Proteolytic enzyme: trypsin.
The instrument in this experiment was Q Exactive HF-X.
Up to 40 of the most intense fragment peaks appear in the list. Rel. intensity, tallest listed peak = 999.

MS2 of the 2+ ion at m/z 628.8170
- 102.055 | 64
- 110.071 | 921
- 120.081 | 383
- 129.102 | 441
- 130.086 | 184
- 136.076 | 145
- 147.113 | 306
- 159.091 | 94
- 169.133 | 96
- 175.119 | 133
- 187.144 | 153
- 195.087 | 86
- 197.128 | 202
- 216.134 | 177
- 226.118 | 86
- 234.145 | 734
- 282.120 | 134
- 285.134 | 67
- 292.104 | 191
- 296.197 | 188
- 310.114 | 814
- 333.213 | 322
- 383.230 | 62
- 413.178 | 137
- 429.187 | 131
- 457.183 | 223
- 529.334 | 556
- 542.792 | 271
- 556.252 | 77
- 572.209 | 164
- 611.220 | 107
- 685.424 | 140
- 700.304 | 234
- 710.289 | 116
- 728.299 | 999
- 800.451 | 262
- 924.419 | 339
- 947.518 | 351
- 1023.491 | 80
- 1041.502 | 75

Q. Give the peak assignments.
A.
  147.113 y(1)
  234.145 y(2)
  333.213 y(3)
  529.334 y(5)
  685.424 y(7)
  800.451 y(8)
  947.518 y(9)
  542.792 y(10)++
  310.114 b(3)
  457.183 b(4)
  572.209 b(5)
  728.299 b(7)
  413.178 b(8)++
  924.419 b(9)
  1023.491 b(10)
  129.102 y(1)-H2O
  130.086 y(1)-NH3
  216.134 y(2)-H2O
  292.104 b(3)-H2O
  611.220 b(6)-H2O
  710.289 b(7)-H2O
  282.120 a(3)
  429.187 a(4)
  700.304 a(7)
  169.133 VP-CO internal
  195.087 GH internal
  197.128 VP internal
  285.134 HF internal
  296.197 VPV internal
  383.230 PVVS internal
  110.071 immonium H
  120.081 immonium F

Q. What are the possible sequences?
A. DGHFDGVPVVSK, near certain

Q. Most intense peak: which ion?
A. Peak m/z 728.299 -> b(7): the first 7 residues (DGHFDGV), charge 1+.

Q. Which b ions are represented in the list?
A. b3, b4, b5, b7, b8, b9 and b10.